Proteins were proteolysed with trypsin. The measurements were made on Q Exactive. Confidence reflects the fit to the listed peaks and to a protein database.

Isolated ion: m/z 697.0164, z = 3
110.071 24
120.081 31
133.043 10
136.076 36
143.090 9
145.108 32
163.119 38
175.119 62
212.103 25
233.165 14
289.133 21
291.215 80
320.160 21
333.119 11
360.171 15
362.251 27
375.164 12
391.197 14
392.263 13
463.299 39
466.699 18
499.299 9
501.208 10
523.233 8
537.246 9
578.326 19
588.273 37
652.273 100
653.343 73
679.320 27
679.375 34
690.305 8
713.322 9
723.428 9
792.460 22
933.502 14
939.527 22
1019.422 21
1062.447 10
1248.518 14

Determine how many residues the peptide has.
Length: 17 residues.

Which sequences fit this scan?
[+144.1021]-M[+15.9949]SASDPNSSIFLTDTAK[+144.1021] (confidence 99%)

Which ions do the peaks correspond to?
b5 (652.27); y1 (291.22); y3 (463.30); b5-CH4SO (588.27); y5 (679.38); intact tag (145.11); imm(F) (120.08); y2 (362.25); internal PN (212.10); y6 (792.46); y7 (939.53); b9-H2O (1019.42); y4 (578.33); b4 (537.25)

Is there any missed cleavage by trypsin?
No.